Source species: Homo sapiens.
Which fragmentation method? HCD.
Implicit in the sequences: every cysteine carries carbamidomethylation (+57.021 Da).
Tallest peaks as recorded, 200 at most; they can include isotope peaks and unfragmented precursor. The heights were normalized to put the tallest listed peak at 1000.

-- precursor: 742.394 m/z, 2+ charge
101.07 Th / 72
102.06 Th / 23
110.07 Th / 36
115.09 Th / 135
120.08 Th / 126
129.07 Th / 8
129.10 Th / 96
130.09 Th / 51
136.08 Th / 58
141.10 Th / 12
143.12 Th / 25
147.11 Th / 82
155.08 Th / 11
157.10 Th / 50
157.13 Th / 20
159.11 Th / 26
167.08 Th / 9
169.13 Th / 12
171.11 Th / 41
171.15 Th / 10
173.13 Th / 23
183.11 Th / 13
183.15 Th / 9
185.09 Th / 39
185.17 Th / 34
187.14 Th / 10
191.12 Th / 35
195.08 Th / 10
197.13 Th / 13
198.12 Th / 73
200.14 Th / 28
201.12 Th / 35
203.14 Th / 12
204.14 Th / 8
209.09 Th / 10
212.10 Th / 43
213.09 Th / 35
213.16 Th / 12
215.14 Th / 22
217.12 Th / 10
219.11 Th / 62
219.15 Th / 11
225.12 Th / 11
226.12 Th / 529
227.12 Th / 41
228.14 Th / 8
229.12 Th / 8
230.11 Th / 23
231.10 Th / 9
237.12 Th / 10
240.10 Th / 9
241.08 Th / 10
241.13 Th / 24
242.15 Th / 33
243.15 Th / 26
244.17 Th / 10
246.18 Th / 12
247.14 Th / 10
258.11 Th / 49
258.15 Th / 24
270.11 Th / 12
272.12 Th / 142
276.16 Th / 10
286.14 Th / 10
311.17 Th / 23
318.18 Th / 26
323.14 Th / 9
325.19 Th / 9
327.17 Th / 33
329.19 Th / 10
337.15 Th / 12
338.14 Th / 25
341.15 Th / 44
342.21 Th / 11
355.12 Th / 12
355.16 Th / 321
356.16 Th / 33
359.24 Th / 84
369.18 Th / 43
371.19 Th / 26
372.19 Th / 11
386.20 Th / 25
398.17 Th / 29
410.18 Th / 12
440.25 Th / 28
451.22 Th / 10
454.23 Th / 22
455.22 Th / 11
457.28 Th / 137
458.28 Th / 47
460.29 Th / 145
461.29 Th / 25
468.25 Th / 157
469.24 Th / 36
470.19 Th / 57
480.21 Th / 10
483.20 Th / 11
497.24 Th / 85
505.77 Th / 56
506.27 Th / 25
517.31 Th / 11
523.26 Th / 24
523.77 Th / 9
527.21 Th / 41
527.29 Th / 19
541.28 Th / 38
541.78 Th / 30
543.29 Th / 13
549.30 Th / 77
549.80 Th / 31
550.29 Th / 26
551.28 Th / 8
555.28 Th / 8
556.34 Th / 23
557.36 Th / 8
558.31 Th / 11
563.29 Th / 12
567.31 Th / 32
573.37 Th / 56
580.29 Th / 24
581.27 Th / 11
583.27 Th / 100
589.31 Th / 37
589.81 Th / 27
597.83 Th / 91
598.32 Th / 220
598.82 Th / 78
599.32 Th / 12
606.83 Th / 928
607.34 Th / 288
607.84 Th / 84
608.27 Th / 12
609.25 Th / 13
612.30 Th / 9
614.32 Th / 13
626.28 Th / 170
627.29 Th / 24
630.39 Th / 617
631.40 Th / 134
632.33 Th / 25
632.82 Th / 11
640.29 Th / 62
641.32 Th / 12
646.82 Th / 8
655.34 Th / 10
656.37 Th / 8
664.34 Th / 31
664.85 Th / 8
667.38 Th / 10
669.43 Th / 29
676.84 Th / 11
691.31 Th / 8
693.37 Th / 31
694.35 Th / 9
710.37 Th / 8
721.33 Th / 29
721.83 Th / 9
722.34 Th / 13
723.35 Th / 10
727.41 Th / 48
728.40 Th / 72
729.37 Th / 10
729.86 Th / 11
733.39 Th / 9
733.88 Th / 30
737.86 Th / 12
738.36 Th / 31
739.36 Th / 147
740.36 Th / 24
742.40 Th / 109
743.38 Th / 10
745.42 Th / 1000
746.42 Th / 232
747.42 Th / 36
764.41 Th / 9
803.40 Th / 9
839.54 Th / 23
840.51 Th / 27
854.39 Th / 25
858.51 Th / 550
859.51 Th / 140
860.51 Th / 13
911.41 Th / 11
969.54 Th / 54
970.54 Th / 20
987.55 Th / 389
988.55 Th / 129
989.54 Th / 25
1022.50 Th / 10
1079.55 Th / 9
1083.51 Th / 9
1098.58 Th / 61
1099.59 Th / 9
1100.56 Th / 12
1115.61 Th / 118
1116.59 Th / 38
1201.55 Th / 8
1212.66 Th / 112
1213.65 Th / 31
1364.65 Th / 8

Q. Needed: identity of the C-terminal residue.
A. Leucine or isoleucine, i.e. L/I.

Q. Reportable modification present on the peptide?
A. Yes, it is modified: deamidation on N8.

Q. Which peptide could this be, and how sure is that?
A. VGDPQELN(deam)GITRAL
Posterior probability: 0.99

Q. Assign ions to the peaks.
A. y7+ (745.42) | y11++ (606.83) | y6+ (630.39) | y8+ (858.51) | internal PQ (226.12) | y9+ (987.55) | internal PQE (355.16) | y11++ 13C (607.34) | y7+ 13C (746.42) | y11-NH3++ (598.32) | b6+ (626.28) | internal PQEL (468.25) | b7+ (739.36) | y4+ (460.29) | b3+ (272.12) | y8+ 13C (859.51) | y6+ 13C (631.40) | y9+ 13C (988.55) | y10+ (1115.61) | y11+ (1212.66) | precursor++ (742.40) | internal PQELN(deam) (583.27) | a2+ (129.10) | y11-H2O++ (597.83) | b5+ (497.24) | y11++ 13C2 (607.84) | y3+ (359.24) | y11-NH3++ 13C (598.82) | y10-H2O++ (549.30) | internal PQ-CO (198.12) | imm. Q (101.07) | y7-NH3+ (728.40) | internal PQELN(deam)G (640.29) | y10-NH3+ (1098.58) | internal DPQE (470.19) | y5+ (573.37) | y9-H2O+ (969.54) | b2+ (157.10) | internal QE (258.11) | y7-H2O+ (727.41) | internal DPQ (341.15) | b4+ (369.18) | internal GI (171.11) | internal PQ 13C (227.12) | internal DP-CO (185.09) | a5+ (469.24) | internal DP (213.09) | internal LN(deam)-CO (201.12) | internal PQE 13C (356.16) | y12++ (664.34) | precursor-NH3++ (733.88) | internal GDPQ (398.17) | internal QEL (371.19) | y4+ 13C (461.29) | internal GI-CO (143.12) | b8+ (854.39) | b12-H2O++ (632.33) | b7+ 13C (740.36) | y5-NH3+ (556.34) | imm. E (102.06) | internal QE-CO (230.11) | internal IT (215.14) | y9-H2O+ 13C (970.54) | internal IT-H2O (197.13) | b6-NH3+ (609.25) | y8+ 13C2 (860.51) | y2+ (203.14) | b6-H2O+ (608.27) | internal GDP (270.11) | y11-NH3++ 13C2 (599.32) | internal PQE-H2O (337.15) | b12++ (641.32) | b12-NH3++ (632.82) | b13++ (676.84) | b9+ (911.41) | y3-NH3+ (342.21) | y10++ (558.31) | internal IT-CO (187.14) | b5-NH3+ (480.21) | internal LN(deam)G (286.14) | y12-H2O++ (655.34) | internal QE-H2O (240.10) | y10-NH3+ 13C (1099.59) | precursor-H2O++ (733.39) | internal LN(deam) (229.12) | y12++ 13C (664.85)

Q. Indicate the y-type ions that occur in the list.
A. y2, y3, y4, y5, y6, y7, y8, y9, y10, y11 and y12.

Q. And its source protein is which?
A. Fatty acid synthase (FASN, P49327), residues 299 to 312.

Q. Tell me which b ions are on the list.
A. b2, b3, b4, b5, b6, b7, b8, b9, b12 and b13.